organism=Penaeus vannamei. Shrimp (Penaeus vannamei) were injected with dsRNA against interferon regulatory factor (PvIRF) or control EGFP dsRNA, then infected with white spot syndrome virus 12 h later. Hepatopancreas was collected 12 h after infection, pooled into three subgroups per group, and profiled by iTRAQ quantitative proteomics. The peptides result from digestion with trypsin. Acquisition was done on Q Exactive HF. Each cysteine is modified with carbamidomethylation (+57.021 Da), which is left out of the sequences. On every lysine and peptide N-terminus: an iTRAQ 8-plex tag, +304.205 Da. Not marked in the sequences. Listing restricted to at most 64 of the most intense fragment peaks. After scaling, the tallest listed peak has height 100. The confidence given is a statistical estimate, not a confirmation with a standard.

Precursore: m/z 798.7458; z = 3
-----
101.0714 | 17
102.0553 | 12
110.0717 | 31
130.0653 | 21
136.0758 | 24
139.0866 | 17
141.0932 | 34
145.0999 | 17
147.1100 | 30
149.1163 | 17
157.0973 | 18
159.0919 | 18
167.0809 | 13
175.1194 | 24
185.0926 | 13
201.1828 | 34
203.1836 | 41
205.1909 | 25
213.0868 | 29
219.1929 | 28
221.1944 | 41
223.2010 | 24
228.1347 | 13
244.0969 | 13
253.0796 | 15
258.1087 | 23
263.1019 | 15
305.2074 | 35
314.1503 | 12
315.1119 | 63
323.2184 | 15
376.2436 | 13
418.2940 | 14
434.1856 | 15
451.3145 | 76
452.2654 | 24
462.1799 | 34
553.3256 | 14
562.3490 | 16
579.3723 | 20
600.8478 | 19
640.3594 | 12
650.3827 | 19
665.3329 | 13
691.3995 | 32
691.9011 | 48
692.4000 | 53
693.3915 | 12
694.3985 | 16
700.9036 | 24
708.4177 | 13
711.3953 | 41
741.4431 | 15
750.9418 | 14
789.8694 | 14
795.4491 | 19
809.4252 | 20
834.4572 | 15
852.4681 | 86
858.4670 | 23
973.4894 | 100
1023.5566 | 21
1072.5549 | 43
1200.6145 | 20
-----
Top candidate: FTSAFDVQENVGSEQK
Conf.: high, 99%
Matched intensity: 33%
Bond coverage: 12 of 15
Protein match: Uncharacterized protein (C7M84_009146, A0A3R7M492)
Neutral mass: 2393.216 Da
Residues whose order the peaks leave open: F1-T2, E9-V11
Fragment ions: 973.49 [b6], 852.47 [y5], 451.31 [y1], 1072.55 [b7], 711.40 [b4], 858.47 [b5], 579.37 [y2], 1200.61 [b8], 795.45 [y4], 101.07 [Q immonium], 562.35 [y2-NH3], 834.46 [y5-H2O], 553.33 [b2], 708.42 [y3], 693.39 [b4-H2O], 102.06 [E immonium], 640.36 [b3]